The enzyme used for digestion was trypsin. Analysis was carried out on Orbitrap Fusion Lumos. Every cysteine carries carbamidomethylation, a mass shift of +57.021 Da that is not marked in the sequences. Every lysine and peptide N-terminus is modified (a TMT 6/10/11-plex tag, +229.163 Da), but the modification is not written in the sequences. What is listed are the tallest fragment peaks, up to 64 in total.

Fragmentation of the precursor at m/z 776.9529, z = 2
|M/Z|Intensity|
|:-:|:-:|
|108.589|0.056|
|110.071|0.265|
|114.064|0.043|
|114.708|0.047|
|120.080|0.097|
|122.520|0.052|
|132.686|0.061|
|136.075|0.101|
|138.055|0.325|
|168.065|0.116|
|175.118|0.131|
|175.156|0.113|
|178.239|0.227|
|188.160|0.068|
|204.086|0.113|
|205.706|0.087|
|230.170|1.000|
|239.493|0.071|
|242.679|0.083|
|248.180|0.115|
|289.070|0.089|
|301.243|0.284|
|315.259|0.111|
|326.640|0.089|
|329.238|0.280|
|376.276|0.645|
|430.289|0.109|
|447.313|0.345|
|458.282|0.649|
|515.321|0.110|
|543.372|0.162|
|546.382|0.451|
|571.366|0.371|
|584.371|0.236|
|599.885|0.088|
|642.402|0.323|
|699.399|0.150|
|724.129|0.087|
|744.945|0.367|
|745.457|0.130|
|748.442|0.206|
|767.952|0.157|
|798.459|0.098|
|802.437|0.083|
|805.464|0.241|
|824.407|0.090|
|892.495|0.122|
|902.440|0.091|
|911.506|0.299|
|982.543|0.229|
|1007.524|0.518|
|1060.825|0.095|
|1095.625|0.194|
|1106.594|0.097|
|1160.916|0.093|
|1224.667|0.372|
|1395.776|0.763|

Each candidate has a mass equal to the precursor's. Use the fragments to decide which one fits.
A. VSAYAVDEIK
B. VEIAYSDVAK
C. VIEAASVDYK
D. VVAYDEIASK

Best fit: B
Matches (b and y ions) = 3 for A, 16 for B, 7 for C and 3 for D.

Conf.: very high, 99%
Matched peaks:
376.276 y1
447.313 y2
546.382 y3
748.442 y5
911.506 y6
982.543 y7
1095.625 y8
1224.667 y9
329.238 b1
458.282 b2
571.366 b3
642.402 b4
805.464 b5
892.495 b6
1007.524 b7
1106.594 b8
301.243 a1
430.289 a2
543.372 a3
767.952 p-H2O^2+
136.075 imm(Y)
230.170 intact tag